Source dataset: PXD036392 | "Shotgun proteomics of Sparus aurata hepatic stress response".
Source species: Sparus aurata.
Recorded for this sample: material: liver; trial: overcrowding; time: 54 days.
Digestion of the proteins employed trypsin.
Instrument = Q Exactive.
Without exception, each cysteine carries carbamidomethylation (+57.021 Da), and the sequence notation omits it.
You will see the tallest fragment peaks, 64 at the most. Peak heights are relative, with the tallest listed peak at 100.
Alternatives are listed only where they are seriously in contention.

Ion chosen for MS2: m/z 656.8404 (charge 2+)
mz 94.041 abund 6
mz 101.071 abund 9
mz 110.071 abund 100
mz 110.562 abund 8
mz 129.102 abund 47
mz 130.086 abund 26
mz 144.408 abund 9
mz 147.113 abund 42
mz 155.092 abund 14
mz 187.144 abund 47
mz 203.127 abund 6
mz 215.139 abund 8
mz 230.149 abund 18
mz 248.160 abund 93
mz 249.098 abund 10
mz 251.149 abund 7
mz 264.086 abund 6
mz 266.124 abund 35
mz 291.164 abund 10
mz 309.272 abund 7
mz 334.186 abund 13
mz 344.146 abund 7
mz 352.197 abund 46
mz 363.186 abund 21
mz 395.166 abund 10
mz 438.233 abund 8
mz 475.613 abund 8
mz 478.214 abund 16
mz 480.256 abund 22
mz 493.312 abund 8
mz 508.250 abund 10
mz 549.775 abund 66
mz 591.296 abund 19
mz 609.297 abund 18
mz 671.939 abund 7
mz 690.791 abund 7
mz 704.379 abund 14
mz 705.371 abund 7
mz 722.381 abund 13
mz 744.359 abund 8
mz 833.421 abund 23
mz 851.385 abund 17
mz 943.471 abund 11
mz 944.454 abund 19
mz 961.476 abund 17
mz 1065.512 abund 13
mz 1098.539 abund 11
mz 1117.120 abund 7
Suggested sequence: TLHQEILDDTK
P(correct): 99%
PTMs: none
Formula: C56H93N15O21
Calculated mass: 1311.6670 Da
Error: -0.6 ppm
Observed mass: 1311.666 Da
Fragment assignments: y1 +K (147.11) | y2 +T (248.16) | y3 +D (363.19) | y4 +D (478.21) | y5 +L (591.30) | y6 +I (704.38) | y7 +E (833.42) | y8 +Q (961.48) | y9 +H (1098.54) | y9^2 (549.78) | b2 +TL (215.14) | b3 +H (352.20) | b4 +Q (480.26) | b5 +E (609.30) | b6 +I (722.38) | b9 +LDD (1065.51) | y1-H2O (129.10) | y1-NH3 (130.09) | y2-H2O (230.15) | y8-H2O (943.47) | y8-NH3 (944.45) | b3-H2O (334.19) | a2 (187.14) | LH internal (251.15) | HQ internal (266.12) | LDD internal (344.15) | HQE internal (395.17) | LHQE internal (508.25) | imm. Q (101.07) | imm. H (110.07)